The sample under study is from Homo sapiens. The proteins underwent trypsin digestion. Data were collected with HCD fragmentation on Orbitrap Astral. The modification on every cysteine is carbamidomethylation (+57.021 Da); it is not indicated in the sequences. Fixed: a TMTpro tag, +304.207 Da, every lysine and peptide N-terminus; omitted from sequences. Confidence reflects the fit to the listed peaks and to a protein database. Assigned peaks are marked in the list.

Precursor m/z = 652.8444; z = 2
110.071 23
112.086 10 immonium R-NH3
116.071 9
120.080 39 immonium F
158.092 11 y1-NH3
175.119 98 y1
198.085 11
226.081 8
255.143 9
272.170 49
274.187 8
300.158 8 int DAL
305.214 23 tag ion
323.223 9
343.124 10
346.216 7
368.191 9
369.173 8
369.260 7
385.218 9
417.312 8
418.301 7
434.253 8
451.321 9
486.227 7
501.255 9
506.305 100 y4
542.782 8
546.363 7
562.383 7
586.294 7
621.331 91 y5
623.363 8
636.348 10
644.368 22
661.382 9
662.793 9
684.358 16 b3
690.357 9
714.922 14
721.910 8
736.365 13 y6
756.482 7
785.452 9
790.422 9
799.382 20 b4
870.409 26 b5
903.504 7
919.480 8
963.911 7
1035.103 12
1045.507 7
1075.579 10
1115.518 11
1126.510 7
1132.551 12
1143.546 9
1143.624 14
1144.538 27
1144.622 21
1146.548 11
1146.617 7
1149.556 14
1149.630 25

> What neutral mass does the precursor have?
Applying (m/z − 1.00728) × 2 yields 1303.674 Da.

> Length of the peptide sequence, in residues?
Peptide length = 8 residues.

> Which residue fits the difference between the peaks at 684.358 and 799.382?
Between the peaks lies a gap of 115.024, matching aspartate (D), for which the residue mass is 115.027.

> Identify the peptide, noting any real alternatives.
TYN[Deamidated]DALFR
Probability correct: 0.95

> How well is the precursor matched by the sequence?
The computed m/z is 652.8439; the error is therefore +0.7 ppm.